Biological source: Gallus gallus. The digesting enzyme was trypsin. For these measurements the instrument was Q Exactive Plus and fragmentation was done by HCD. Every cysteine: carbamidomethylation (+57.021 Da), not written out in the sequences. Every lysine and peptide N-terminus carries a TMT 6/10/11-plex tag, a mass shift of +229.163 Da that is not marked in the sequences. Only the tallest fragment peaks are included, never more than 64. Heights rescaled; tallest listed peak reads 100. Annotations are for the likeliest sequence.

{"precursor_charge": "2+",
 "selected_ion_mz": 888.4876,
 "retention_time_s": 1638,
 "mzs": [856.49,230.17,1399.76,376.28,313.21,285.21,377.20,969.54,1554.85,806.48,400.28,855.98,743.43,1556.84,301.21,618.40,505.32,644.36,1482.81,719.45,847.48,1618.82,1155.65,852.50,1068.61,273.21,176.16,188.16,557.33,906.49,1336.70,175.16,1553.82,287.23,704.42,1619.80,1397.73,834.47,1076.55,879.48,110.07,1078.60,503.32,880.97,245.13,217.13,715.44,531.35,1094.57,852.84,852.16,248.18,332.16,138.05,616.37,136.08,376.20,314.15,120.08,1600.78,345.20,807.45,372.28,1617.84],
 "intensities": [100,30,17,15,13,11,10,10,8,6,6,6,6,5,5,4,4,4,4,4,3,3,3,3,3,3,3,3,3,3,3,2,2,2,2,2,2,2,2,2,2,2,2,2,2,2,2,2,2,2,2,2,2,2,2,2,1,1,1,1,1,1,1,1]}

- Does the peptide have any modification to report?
  Yes. Present: oxidation on M1.

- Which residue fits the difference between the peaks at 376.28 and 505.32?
  The interval measures 129.04 and matches glutamate (E), residue mass 129.04.

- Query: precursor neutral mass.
  The m/z less the proton mass (1.00728), all multiplied by 2, is 1774.961 Da.

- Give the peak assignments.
  376.28 is y1+ | 505.32 is y2+ | 618.40 is y3+ | 719.45 is y4+ | 806.48 is y5+ | 969.54 is y6+ | 1068.61 is y7+ | 1155.65 is y8+ | 1399.76 is y10+ | 377.20 is b1+ | 557.33 is b3-CH4SO+ | 644.36 is b4-CH4SO+ | 743.43 is b5-CH4SO+ | 906.49 is b6-CH4SO+ | 1094.57 is b8-CH4SO+ | 1336.70 is b10-CH4SO+ | 856.49 is precursor-CH4SO++ | 879.48 is precursor-H2O++ | 314.15 is int. PFS-H2O | 332.16 is int. PFS | 120.08 is immonium F | 136.08 is immonium Y | 230.17 is intact tag

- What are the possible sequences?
  M(+15.99)PFSVYSTLEK - very strong

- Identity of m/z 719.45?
  The peak at m/z 719.45 comes from y4+, that is, the last 4 residues (TLEK), charge 1+.